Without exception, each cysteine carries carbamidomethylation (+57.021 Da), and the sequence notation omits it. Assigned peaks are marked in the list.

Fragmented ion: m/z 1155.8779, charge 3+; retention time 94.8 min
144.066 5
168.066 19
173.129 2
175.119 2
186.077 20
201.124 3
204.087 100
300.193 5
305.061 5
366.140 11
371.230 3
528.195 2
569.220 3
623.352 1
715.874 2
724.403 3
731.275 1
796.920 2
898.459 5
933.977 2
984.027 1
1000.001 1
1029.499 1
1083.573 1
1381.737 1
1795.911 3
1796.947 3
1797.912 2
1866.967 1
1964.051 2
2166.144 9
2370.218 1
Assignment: none found
Precursor neutral mass: 3464.612 Da

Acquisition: The analysed material came from Mus musculus. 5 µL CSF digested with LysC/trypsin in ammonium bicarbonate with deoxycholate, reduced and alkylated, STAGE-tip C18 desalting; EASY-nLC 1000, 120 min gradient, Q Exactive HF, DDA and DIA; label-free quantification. Sample conditions: material: cerebrospinal fluid. Digestion enzyme: trypsin. The peptide ions were fragmented by HCD; the mass spectrometer was Q Exactive HF.